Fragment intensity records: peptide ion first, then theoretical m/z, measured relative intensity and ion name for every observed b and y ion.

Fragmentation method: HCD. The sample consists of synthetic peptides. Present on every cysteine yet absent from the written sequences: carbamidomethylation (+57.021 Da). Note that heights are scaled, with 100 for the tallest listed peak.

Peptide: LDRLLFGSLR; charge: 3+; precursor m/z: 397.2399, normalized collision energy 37
    (432.257,100) = y4
    (385.219,74) = b3
    (175.119,55) = y1
    (579.325,45) = y5
    (498.303,32) = b4
    (611.388,21) = b5
    (375.235,16) = y3
    (538.814,15) = y9^2
    (288.203,14) = y2
    (481.301,10) = y8^2
    (692.409,8) = y6
    (805.493,5) = y7
    (403.250,4) = y7^2
    (193.113,3) = b3^2
    (229.118,3) = b2
    (188.121,2) = y3^2
    (815.477,1) = b7

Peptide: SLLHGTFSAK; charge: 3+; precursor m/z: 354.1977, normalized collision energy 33
    (374.193,100) = y7^2
    (610.320,76) = y6
    (147.113,57) = y1
    (305.182,33) = y3
    (218.150,26) = y2
    (747.378,17) = y7
    (452.250,16) = y4
    (201.123,11) = b2
    (553.298,10) = y5
    (430.735,10) = y8^2
    (609.336,2) = b6
    (860.462,2) = y8

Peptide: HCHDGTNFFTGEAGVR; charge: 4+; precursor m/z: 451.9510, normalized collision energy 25
    (485.185,100) = b8^2
    (411.651,86) = b7^2
    (402.246,61) = y4
    (689.358,56) = y7
    (588.310,47) = y6
    (331.209,45) = y3
    (531.289,26) = y5
    (558.719,21) = b9^2
    (637.754,15) = b11^2
    (175.119,14) = y1
    (609.243,12) = b10^2
    (822.295,12) = b7
    (275.595,11) = b4^2
    (406.498,10) = b10^3
    (969.363,9) = b8
    (201.627,7) = y4^2

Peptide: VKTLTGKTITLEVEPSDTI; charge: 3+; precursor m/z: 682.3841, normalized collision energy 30
    (233.150,100) = y2
    (132.102,84) = y1
    (757.445,80) = b14^2
    (643.390,54) = b12^2
    (692.924,50) = b13^2
    (532.261,46) = y5
    (228.171,43) = b2
    (907.001,34) = b17^2
    (1513.884,28) = b14
    (1285.773,15) = b12
    (1384.841,14) = b13
    (578.869,13) = b11^2
    (329.218,13) = b3
    (1156.730,12) = b11
    (543.350,12) = b5
    (957.525,12) = b18^2
    (942.598,11) = b9
    (442.302,8) = b4
    (1043.646,8) = b10
    (805.972,7) = b15^2
    (849.488,7) = b16^2
    (728.466,6) = b7
    (348.177,5) = y3
    (522.327,5) = b10^2
    (829.514,5) = b8
    (471.803,3) = b9^2
    (415.261,3) = b8^2
    (435.209,2) = y4

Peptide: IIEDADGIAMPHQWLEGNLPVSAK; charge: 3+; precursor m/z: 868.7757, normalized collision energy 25
    (1189.576,100) = y22^2
    (227.175,84) = b2
    (889.456,65) = y16^2
    (788.418,60) = y14^2
    (974.509,39) = y18^2
    (1125.055,36) = y21^2
    (1032.023,32) = y19^2
    (501.303,26) = y5
    (853.938,25) = y15^2
    (1067.541,25) = y20^2
    (356.218,17) = b3
    (471.245,14) = b4
    (714.330,13) = b7
    (542.282,13) = b5
    (739.891,12) = y13^2
    (1575.828,12) = y14
    (914.494,12) = y9
    (827.415,11) = b8
    (305.182,11) = y3
    (1246.118,10) = y23^2
    (657.309,10) = b6
    (898.452,9) = b9
    (1213.658,9) = y11
    (945.998,9) = y17^2
    (1027.578,8) = y10
    (1126.545,6) = b11
    (514.293,6) = y10^2
    (1341.716,4) = y12
    (147.113,4) = y1
    (1029.492,4) = b10
    (614.387,3) = y6
    (696.335,3) = b13^2
    (671.362,3) = y12^2
    (218.150,3) = y2

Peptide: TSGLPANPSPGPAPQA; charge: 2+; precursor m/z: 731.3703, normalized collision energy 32
    (315.166,100) = y3
    (637.330,50) = y7
    (821.415,18) = y9
    (246.108,18) = b3
    (218.114,13) = y2
    (1147.574,11) = b13
    (641.325,8) = b7
    (1103.548,7) = y12
    (825.410,6) = b9
    (483.256,6) = y5
    (359.193,5) = b4
    (979.484,5) = b11
    (724.362,4) = y8
    (935.458,4) = y10
    (540.278,3) = y6
    (189.087,3) = b2
    (527.282,3) = b6